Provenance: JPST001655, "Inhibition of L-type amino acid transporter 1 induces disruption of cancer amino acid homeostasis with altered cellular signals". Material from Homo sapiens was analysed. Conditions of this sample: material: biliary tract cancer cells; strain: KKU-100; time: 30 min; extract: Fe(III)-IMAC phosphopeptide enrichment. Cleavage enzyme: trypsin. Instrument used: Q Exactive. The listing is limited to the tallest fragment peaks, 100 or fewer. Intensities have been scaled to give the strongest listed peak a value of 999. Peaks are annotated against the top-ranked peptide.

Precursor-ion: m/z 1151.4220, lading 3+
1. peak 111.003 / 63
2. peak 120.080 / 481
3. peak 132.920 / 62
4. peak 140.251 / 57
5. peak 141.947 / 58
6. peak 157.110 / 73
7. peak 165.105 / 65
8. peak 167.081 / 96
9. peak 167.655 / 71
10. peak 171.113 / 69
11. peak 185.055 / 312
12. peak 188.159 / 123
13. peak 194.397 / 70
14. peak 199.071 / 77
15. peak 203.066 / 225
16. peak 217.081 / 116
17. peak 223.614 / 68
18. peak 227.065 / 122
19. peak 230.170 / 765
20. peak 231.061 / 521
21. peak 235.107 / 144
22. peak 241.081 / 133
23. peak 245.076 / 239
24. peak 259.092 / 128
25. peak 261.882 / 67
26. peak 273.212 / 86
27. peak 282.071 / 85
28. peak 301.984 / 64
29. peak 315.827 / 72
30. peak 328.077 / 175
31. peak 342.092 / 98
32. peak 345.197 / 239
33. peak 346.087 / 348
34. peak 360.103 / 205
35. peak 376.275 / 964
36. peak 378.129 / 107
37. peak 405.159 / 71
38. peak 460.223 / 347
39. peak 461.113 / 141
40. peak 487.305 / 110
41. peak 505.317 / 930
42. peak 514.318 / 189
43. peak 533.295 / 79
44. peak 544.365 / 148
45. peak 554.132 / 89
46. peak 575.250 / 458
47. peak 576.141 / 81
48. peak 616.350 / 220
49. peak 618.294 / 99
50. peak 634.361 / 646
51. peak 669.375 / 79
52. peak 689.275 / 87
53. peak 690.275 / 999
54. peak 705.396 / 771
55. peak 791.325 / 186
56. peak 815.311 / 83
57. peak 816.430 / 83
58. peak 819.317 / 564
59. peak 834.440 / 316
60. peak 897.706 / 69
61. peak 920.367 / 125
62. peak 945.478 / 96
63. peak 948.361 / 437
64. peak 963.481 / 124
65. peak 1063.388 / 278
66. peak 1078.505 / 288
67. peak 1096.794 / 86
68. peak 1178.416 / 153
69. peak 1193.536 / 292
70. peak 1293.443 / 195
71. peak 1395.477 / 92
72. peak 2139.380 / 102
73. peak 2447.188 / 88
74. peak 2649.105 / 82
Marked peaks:
ion	m/z
F immonium	120.080
int. DD-CO	203.066
int. DE-CO	217.081
int. DE-H2O	227.065
cleaved tag	230.170
int. DD	231.061
int. EE-H2O	241.081
int. DE	245.076
int. EE	259.092
int. DDE-H2O	342.092
b1	345.197
int. DDD	346.087
int. DDE	360.103
y1	376.275
int. DDF	378.129
b2	460.223
int. DDDD	461.113
y2-H2O	487.305
y2	505.317
b3	575.250
y3-H2O	616.350
y3	634.361
b4	690.275
y4	705.396
a5	791.325
y5-H2O	816.430
b5	819.317
y5	834.440
a6	920.367
y6-H2O	945.478
b6	948.361
y6	963.481
b7	1063.388
y7	1078.505
b8	1178.416
y8	1193.536
b9	1293.443
Peptide call: [TMT6plex]-DDDDEEDDDEDDDDDDFDDEEAEEK[TMT6plex] (confident)
Mods: a TMT 6/10/11-plex tag on the N-terminus and a TMT 6/10/11-plex tag on K25; Calculated monoisotopic mass: 3451.2392 Da; Explained intensity: 78%; Bond coverage: 17 of 24; Protein: Nucleophosmin (NPM1, P06748); Organism: Homo sapiens; Neutral mass: 3451.244 Da; Order not shown by the fragments: E10-F17